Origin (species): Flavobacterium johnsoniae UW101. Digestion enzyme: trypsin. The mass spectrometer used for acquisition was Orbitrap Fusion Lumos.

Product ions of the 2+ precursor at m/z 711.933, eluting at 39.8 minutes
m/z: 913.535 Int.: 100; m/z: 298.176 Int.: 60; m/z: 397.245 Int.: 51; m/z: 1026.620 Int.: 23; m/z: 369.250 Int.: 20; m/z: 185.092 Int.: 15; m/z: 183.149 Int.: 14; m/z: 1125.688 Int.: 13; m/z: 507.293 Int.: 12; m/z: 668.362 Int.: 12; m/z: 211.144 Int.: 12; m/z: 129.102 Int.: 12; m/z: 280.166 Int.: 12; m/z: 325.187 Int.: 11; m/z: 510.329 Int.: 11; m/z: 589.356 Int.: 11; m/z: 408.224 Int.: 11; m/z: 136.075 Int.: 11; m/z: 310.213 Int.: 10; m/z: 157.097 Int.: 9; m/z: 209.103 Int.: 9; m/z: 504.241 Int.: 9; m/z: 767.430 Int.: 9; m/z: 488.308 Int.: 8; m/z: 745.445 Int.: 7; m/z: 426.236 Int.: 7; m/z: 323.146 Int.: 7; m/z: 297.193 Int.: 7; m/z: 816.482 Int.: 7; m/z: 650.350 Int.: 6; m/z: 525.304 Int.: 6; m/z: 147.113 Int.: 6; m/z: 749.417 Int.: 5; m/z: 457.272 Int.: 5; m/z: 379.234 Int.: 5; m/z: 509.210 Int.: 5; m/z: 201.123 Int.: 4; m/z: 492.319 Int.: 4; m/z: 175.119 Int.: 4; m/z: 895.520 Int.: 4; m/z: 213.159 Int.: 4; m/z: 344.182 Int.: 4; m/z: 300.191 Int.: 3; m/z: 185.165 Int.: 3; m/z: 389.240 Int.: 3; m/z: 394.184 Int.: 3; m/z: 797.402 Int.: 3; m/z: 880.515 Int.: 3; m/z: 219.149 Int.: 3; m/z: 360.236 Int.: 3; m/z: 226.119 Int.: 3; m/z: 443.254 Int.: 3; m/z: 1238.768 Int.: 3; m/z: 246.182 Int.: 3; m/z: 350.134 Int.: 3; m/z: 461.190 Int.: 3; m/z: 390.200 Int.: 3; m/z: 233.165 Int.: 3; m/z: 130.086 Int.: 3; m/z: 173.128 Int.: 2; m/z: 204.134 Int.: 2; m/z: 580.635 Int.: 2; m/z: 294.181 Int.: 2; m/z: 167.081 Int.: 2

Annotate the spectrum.
147.113: y1
246.182: y2
389.240: y3
488.308: y4
589.356: y5
745.445: y7
816.482: y8
913.535: y9
457.272: y9++
1026.620: y10
1125.688: y11
1238.768: y12
185.092: b2
298.176: b3
397.245: b4
510.329: b5
129.102: y1-H2O
130.086: y1-NH3
895.520: y9-H2O
167.081: b2-H2O
280.166: b3-H2O
379.234: b4-H2O
492.319: b5-H2O
157.097: a2
369.250: a4
173.128: int. VT-CO
183.149: int. PI-CO
185.165: int. IV-CO
201.123: int. VT
211.144: int. PI
213.159: int. IV
226.119: int. PAG
300.191: int. VTV
310.213: int. PIV
325.187: int. PAGV
344.182: int. TVE[Methyl]
426.236: int. PAGVT
525.304: int. PAGVTV

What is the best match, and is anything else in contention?
#1 SPIVIPAGVTVE[Methyl]VK (prob. 0.90)

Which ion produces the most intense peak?
That peak, m/z 913.535, is y9: the last 9 residues (PAGVTVEVK), charge 1+.

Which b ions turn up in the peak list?
b2, b3, b4 and b5.

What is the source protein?
Large ribosomal subunit protein uL6 (rplF, A5FN06), residues 7 to 20.

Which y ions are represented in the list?
y1, y2, y3, y4, y5, y7, y8, y9, y10, y11 and y12.